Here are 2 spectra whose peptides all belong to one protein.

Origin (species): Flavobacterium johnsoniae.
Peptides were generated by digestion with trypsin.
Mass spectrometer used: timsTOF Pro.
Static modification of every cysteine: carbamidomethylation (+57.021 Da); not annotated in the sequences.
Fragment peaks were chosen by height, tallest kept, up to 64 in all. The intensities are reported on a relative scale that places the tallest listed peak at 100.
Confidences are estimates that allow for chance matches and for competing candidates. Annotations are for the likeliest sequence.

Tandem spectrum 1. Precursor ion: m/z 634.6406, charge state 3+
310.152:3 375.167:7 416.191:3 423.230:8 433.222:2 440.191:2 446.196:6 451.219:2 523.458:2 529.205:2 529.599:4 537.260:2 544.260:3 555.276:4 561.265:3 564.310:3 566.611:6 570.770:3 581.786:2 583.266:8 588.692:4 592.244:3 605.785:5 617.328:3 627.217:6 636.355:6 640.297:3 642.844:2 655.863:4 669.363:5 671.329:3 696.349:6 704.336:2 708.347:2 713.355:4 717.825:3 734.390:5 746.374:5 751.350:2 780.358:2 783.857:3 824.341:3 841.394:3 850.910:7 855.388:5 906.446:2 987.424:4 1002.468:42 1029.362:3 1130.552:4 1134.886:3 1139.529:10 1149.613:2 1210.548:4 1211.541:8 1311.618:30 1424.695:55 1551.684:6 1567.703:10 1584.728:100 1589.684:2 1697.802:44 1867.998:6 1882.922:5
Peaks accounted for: y5 617.328 | y9 1002.468 | y10 +H 1139.529 | y11^2 +A 605.785 | y12 +T 1311.618 | y13 +L 1424.695 | y14 +C 1584.728 | y15 +I 1697.802 | y15^3 566.611 | y10-H2O^2 561.265 | y13-NH3^2 704.336 | y14-NH3 1567.703 | y14-H2O^2 783.857 | int. TAH 310.152 | int. CLT 375.167
Sequences that fit:
1) GFICLTAHPAGCEQNVK [secure]

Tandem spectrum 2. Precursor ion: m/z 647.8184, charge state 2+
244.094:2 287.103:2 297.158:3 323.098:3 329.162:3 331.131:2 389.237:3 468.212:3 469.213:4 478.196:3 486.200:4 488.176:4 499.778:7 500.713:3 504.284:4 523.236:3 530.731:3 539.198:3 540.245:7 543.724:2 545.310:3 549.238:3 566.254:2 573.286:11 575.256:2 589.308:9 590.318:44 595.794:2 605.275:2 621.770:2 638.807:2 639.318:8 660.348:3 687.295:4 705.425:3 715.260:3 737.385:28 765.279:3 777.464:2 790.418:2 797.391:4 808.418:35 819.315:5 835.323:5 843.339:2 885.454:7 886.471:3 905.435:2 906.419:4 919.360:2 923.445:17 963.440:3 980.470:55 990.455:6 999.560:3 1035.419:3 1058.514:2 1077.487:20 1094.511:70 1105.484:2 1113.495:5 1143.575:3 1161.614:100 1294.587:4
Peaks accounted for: y3 +EIK 389.237 | y5 +SN 590.318 | y6 +F 737.385 | y7 +A 808.418 | y8 +D 923.445 | y9 +G 980.470 | y10 +N 1094.511 | b10 1035.419 | y5-NH3 573.286 | y7-H2O 790.418 | y8-H2O 905.435 | y8-NH3 906.419 | y9-NH3 963.440 | y10-NH3 1077.487 | y11-NH3^2 595.794 | b3-H2O 297.158 | b5-H2O 469.213 | b6-H2O 540.245 | precursor-H2O^2 638.807 | int. NE 244.094 | int. FSNE 478.196
Sequences that fit:
1) SINGDAFSNEIK [secure]

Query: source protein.
Enoyl-[acyl-carrier-protein] reductase [NADH] (fabV, A5FE91).

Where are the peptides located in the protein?
GFICLTAHPAGCEQNVK (9-25), SINGDAFSNEIK (106-117).

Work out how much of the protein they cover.
29 of 396 amino acid residues (7%).